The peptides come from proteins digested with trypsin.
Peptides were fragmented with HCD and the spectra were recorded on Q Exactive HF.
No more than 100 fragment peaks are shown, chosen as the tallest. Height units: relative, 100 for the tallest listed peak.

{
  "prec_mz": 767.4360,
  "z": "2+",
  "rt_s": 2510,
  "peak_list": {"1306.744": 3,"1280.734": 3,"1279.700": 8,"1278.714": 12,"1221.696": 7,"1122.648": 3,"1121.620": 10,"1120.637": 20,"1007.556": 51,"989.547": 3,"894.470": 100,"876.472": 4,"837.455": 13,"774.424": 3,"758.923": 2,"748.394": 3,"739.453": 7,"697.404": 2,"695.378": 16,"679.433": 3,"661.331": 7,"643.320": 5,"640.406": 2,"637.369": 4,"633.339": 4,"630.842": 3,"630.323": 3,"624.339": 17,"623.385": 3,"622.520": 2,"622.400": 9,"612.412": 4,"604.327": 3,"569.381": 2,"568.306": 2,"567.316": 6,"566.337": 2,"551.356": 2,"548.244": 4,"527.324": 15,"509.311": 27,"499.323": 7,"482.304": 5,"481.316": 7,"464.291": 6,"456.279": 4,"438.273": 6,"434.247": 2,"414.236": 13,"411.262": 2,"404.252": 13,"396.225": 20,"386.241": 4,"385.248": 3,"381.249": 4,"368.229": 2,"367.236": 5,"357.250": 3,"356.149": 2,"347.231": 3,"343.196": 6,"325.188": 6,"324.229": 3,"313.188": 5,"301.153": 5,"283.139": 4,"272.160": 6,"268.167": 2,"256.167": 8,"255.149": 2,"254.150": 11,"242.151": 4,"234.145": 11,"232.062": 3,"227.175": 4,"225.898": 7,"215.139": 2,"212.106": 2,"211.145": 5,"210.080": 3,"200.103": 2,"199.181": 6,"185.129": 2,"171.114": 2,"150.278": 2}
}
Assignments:
ion	m/z
y2 +SK	234.145
y3 +I	347.231
y4 +G	404.252
y5 +Y	567.316
y6 +G	624.339
y7 +A	695.378
y9 +AA	837.455
y10 +G	894.470
y11 +I	1007.556
y12 +L	1120.637
y13 +T	1221.696
y14 +G	1278.714
b3 +AAL	256.167
b4 +G	313.188
b5 +T	414.236
b6 +L	527.324
b7 +I	640.406
y4-18	386.241
y8-18	748.394
y10-18	876.472
y11-18	989.547
b5-18	396.225
b6-18	509.311
b7-18	622.400
a6	499.323
a7	612.412
parent-17^2	758.923
internal-LG	171.114
internal-AL	185.129
internal-LI-28	199.181
internal-GAA	200.103
internal-TL	215.139
internal-LI	227.175
internal-ALG	242.151
internal-LGT-18	254.150
internal-LGT	272.160
internal-LGTL	385.248
Assignment: AALGTLIGAAAGYGISK
Chance of being right: 99%
Other candidates: none
Formula: C69H116N18O21 | Monoisotopic mass: 1532.8562 Da | Precursor mass error: +0.8 ppm | Order taken from the database: A1-L3, S16-K17